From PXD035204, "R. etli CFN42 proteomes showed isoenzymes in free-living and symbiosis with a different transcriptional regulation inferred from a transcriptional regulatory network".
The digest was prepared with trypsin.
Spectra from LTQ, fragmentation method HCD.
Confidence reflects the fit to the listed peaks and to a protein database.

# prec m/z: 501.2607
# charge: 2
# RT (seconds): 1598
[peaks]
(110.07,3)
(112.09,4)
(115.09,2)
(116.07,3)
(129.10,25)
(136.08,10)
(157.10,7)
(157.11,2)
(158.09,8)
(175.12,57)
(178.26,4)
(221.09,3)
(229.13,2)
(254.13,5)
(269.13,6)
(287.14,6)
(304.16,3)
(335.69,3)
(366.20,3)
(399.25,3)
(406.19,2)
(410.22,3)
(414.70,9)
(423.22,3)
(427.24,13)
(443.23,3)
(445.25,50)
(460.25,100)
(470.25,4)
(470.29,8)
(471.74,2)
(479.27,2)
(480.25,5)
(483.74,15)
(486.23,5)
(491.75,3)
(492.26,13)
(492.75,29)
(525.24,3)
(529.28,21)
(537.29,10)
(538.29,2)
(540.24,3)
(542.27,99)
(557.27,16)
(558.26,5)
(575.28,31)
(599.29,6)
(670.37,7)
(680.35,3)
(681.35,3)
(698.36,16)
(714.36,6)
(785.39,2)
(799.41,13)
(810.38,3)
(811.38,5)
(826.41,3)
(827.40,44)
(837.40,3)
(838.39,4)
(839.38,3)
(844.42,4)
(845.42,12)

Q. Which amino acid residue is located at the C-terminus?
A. Arginine, symbol R.

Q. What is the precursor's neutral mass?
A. 1000.507 Da = 2 × (m/z − 1.00728).

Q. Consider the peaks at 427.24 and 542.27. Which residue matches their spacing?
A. The step is 115.03; aspartate (D) has residue mass 115.03 and matches it.

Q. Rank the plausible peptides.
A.
1. GVNRDGVER (confidence 0.99)

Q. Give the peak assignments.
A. 175.12 (y1+); 304.16 (y2+); 460.25 (y4+); 575.28 (y5+); 366.20 (y6++); 423.22 (y7++); 157.10 (b2+); 427.24 (b4+); 542.27 (b5+); 599.29 (b6+); 698.36 (b7+); 827.40 (b8+); 157.11 (y1-H2O+); 158.09 (y1-NH3+); 287.14 (y2-NH3+); 443.23 (y4-NH3+); 557.27 (y5-H2O+); 714.36 (y6-NH3+); 414.70 (y7-NH3++); 410.22 (b4-NH3+); 525.24 (b5-NH3+); 680.35 (b7-H2O+); 810.38 (b8-NH3+); 129.10 (a2+); 399.25 (a4+); 670.37 (a7+); 799.41 (a8+); 492.26 (precursor-H2O++); 492.75 (precursor-NH3++); 112.09 (immonium R-NH3)

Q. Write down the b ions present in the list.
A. b2, b4, b5, b6, b7 and b8.

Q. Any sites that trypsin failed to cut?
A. 1, after R4.